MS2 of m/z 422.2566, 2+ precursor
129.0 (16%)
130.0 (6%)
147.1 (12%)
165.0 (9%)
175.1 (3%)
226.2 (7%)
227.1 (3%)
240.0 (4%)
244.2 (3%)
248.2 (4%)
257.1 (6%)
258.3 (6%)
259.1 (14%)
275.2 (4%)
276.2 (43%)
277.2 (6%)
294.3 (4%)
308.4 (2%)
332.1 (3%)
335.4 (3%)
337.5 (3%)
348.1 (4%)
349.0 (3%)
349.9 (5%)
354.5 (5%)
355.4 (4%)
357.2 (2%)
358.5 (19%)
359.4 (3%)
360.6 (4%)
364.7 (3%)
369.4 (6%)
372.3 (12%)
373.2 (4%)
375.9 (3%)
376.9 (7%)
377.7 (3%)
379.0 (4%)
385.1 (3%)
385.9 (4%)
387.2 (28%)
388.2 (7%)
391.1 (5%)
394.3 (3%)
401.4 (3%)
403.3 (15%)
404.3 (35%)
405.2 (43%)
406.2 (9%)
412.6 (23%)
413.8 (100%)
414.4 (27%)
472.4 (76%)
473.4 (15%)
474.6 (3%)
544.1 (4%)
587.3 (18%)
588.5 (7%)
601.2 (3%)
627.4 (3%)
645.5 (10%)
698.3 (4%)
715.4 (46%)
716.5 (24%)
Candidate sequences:
* KKDPVTR (prob. 90%)
Theoretical neutral mass: 842.4974 Da | Precursor error: +1.5 ppm | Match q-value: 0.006 | Protein: Oxysterol-binding protein 1 (Osbp, Q3B7Z2) | Order not fixed by the main ion series: P4-V5
Ions assigned:
m/z 175.1: y1
m/z 276.2: y2
m/z 472.4: y4
m/z 587.3: y5
m/z 715.4: y6
m/z 358.5: y6++
m/z 257.1: b2
m/z 372.3: b3
m/z 259.1: y2-NH3
m/z 373.2: b3 isotope
m/z 473.4: y4 isotope
m/z 716.5: y6 isotope

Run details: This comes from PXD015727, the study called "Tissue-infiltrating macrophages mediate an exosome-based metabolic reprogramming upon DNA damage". Organism: Mus musculus. Experimental condition: run type: fraction series; material: bone marrow-derived macrophage conditioned medium; medium: serum-free medium; time: 24 hours culture; extract: SDS-PAGE gel slices, in-gel trypsin digest. Protease for the digest: trypsin. The instrument was LTQ Orbitrap. Low-resolution MS/MS; allow 0.5 m/z on fragment masses.